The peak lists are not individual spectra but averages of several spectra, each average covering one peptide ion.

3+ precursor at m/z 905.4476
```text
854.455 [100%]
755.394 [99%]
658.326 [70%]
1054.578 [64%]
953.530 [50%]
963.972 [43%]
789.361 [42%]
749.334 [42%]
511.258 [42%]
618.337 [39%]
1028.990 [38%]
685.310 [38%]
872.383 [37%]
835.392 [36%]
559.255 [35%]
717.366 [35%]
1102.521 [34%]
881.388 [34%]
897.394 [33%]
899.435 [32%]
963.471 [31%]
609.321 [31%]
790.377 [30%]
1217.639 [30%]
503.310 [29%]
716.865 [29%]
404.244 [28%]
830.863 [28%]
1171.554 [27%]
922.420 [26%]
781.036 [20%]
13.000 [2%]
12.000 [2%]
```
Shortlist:
#1 PIYHFMGTSTFSQYTVVHDVSVAK [99%]
Chemical formula: C125H184N30O36S | Theoretical neutral mass: 2713.3210 Da | Explained intensity: 93% | Species: Zea mays | Residues the ladder does not order: P1-I2, G7-F11, S21-K24
Peak annotations:
404.24	y4
503.31	y5
511.26	b4
559.26	b10-H2O++
609.32	y11++
618.34	y6
658.33	b5
685.31	b12++
716.87	y13++
717.37	y13++ isotope
749.33	b13++
755.39	y7
781.04	y21+++
789.36	b6
790.38	b6 isotope
830.86	b14++
835.39	y22+++
854.46	y8
872.38	b15-H2O++
881.39	b15++
899.44	precursor-H2O+++
953.53	y9
963.47	y18++
963.97	y18++ isotope
1028.99	y19++
1054.58	y10
1102.52	y20++
1217.64	y11

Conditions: Material from Zea mays was analysed. The fragments were produced by CID.